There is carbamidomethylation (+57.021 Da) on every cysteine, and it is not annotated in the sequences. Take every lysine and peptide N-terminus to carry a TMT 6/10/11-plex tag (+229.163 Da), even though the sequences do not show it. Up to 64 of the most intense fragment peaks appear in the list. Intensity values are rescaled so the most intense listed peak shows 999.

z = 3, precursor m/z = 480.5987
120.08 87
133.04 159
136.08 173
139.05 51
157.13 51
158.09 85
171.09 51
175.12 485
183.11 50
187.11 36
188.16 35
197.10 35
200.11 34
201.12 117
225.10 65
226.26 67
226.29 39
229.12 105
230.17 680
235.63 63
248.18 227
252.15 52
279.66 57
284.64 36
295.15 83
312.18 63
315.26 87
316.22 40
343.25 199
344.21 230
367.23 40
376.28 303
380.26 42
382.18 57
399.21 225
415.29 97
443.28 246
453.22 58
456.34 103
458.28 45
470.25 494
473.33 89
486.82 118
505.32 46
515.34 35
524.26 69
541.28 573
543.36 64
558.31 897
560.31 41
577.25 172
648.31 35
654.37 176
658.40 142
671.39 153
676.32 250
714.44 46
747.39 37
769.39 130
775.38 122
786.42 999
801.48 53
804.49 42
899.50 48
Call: NVDLDLAASHR
Estimated confidence: near certain
Runners-up: none
Modifications: only the fixed ones
Formula: C58[13C]4H103N18[15N]O20
Theoretical neutral mass: 1438.7731 Da
Error: +0.8 ppm
Protein: Probable E3 ubiquitin-protein ligase HERC1 (HERC1, Q15751)
Residues: 1533-1543
Protein's organism: Homo sapiens
Measured neutral mass: 1438.774 Da
Order not shown by the fragments: none
Ions assigned:
ion	m/z
y1	175.12
y2	312.18
y3	399.21
y3++	200.11
y4	470.25
y4++	235.63
y5	541.28
y6	654.37
y7	769.39
b1	344.21
b2	443.28
b3	558.31
b4	671.39
b5	786.42
b6	899.50
y1-NH3	158.09
y2-NH3	295.15
y3-NH3	382.18
y4-NH3	453.22
y5-NH3	524.26
a1	316.22
a2	415.29
internal SH-CO	197.10
internal DL-CO	201.12
internal SH	225.10
internal DL	229.12
tag ion	230.17

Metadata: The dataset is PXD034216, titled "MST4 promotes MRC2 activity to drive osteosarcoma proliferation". The origin of the sample is Homo sapiens. The sample: strain: SaOS-2; material: osteosarcoma cells; tmt mix: MST4 overexpression and empty vector control, three replicates each. Protein cleavage by trypsin. Note that the data were acquired on Orbitrap Fusion with HCD fragmentation.